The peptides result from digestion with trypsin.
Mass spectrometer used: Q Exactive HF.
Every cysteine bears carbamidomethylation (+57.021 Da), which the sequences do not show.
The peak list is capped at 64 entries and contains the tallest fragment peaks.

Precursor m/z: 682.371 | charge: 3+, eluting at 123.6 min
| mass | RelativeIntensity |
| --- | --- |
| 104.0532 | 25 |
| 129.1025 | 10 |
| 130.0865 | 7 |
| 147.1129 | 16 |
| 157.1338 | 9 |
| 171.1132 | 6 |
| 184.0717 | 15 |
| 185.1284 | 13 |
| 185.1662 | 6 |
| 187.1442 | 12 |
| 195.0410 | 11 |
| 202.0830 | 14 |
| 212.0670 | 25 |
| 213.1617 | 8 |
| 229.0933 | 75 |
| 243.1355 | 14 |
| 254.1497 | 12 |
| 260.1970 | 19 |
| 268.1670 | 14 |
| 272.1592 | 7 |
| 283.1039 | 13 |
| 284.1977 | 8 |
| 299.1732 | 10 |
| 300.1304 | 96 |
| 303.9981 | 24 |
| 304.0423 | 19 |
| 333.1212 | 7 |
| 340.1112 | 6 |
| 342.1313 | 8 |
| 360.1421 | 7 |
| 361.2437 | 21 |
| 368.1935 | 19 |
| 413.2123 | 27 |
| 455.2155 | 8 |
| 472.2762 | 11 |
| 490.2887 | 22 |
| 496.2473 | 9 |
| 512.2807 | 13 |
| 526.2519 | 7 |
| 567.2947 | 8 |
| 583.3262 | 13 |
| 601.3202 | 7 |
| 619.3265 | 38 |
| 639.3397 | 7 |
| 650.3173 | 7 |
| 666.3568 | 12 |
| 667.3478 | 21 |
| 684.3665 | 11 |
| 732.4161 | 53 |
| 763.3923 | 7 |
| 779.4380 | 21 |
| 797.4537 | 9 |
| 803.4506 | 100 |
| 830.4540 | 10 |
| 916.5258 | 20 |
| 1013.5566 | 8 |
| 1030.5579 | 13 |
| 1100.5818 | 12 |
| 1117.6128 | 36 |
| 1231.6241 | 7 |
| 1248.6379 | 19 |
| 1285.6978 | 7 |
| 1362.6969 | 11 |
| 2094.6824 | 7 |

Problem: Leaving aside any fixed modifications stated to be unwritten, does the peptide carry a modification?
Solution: No, none.

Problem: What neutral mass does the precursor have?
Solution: The value is 2044.091 Da, the product of (m/z − 1.00728) and 3.

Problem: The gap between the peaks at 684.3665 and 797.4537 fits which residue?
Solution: Gap: 113.0872 | Match: leucine or isoleucine (L/I) | Residue mass: 113.0841

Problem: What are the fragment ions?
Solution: y1 = 147.1129; y2 = 260.1970; y3 = 361.2437; y4 = 490.2887; y5 = 619.3265; y6 = 732.4161; y7 = 803.4506; y8 = 916.5258; y10 = 1117.6128; y11 = 1248.6379; b2 = 229.0933; b3 = 300.1304; b4 = 413.2123; b5 = 512.2807; b6 = 583.3262; b7 = 684.3665; b8 = 797.4537; y1-H2O = 129.1025; y1-NH3 = 130.0865; y4-H2O = 472.2762; y5-H2O = 601.3202; y9-NH3 = 1013.5566; y10-NH3 = 1100.5818; y11-NH3 = 1231.6241; b2-NH3 = 212.0670; b3-NH3 = 283.1039; b7-H2O = 666.3568; b7-NH3 = 667.3478; b8-H2O = 779.4380; internal AI-CO = 157.1338; internal VA = 171.1132; internal SN-H2O = 184.0717; internal AI = 185.1284; internal IV-CO = 185.1662; internal SN = 202.0830; internal IV = 213.1617; internal LE = 243.1355; internal VAT-H2O = 254.1497; internal VAT = 272.1592; internal AIV = 284.1977; internal NAI = 299.1732; internal MSN = 333.1212; internal EET-H2O = 342.1313; internal EET = 360.1421; imm. M = 104.0532

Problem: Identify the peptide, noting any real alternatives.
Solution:
  NNAIVATLMSNLALEETLK, probability 99%